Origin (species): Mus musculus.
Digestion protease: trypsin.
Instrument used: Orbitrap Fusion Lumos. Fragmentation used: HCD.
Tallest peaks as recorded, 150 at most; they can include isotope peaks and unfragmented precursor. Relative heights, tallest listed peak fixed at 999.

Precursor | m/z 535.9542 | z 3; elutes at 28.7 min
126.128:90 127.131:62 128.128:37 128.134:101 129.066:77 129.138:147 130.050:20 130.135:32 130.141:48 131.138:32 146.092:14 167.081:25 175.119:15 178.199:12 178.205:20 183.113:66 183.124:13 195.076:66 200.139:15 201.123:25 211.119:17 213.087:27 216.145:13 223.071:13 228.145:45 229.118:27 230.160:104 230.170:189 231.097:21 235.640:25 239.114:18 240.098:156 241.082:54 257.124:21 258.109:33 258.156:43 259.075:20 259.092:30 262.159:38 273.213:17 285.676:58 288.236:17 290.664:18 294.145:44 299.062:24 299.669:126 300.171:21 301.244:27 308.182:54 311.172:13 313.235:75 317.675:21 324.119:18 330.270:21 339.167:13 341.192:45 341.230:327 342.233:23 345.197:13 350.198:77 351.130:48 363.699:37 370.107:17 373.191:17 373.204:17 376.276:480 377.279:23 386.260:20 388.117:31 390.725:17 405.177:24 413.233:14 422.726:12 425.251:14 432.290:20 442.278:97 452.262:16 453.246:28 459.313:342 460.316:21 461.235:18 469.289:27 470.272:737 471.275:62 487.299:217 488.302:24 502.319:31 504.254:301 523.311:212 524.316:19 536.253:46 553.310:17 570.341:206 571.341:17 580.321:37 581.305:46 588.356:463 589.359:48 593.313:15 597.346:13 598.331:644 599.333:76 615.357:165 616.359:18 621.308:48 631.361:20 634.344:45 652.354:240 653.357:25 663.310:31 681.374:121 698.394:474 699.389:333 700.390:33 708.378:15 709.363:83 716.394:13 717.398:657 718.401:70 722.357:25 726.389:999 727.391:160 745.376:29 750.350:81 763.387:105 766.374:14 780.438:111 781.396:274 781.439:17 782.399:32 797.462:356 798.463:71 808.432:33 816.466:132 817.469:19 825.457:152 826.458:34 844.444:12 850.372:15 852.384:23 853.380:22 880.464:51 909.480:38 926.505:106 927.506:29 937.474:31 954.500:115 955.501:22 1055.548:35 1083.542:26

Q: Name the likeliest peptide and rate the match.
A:
1. RALEQQVEEM(+15.99)K(+229.16) - high, 99%

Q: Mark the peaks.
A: 376.276 [y1+], 523.311 [y2+], 262.159 [y2++], 652.354 [y3+], 781.396 [y4+], 880.464 [y5+], 228.145 [b2+], 341.230 [b3+], 470.272 [b4+], 235.640 [b4++], 598.331 [b5+], 299.669 [b5++], 726.389 [b6+], 363.699 [b6++], 825.457 [b7+], 413.233 [b7++], 954.500 [b8+], 1083.542 [b9+], 459.313 [y2-CH4SO+], 230.160 [y2-CH4SO++], 588.356 [y3-CH4SO+], 634.344 [y3-H2O+], 317.675 [y3-H2O++], 717.398 [y4-CH4SO+], 763.387 [y4-H2O+], 816.466 [y5-CH4SO+], 211.119 [b2-NH3+], 452.262 [b4-H2O+], 453.246 [b4-NH3+], 580.321 [b5-H2O+], 581.305 [b5-NH3+], 290.664 [b5-H2O++], 708.378 [b6-H2O+], 709.363 [b6-NH3+], 808.432 [b7-NH3+], 937.474 [b8-NH3+], 313.235 [a3+], 442.278 [a4+], 698.394 [a6+], 797.462 [a7+], 926.505 [a8+], 1055.548 [a9+], 201.123 [int(VE-CO)], 229.118 [int(VE)], 231.097 [int(EE-CO)], 240.098 [int(EQ-H2O)], 241.082 [int(EE-H2O)], 257.124 [int(QQ)], 258.109 [int(EQ)], 259.092 [int(EE)], 230.170 [cleaved tag], 126.128 [reporter ion], 127.131 [reporter ion], 128.128 [reporter ion], 128.134 [reporter ion], 129.138 [reporter ion], 130.135 [reporter ion], 130.141 [reporter ion], 131.138 [reporter ion], 300.171 [b5++ isotope], 342.233 [b3+ isotope], 377.279 [y1+ isotope], 460.316 [y2-CH4SO+ isotope], 471.275 [b4+ isotope], 524.316 [y2+ isotope], 589.359 [y3-CH4SO+ isotope], 599.333 [b5+ isotope], 653.357 [y3+ isotope], 718.401 [y4-CH4SO+ isotope], 727.391 [b6+ isotope], 782.399 [y4+ isotope], 798.463 [a7+ isotope], 817.469 [y5-CH4SO+ isotope], 826.458 [b7+ isotope], 927.506 [a8+ isotope], 955.501 [b8+ isotope]

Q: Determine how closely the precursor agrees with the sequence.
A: That is an error of +0.8 ppm, since the calculated m/z is 535.9538.

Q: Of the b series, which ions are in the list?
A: b2, b3, b4, b5, b6, b7, b8 and b9.

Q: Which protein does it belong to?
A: Myosin-9 (Myh9, Q8VDD5), residues 1528 to 1538.

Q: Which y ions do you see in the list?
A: y1, y2, y3, y4 and y5.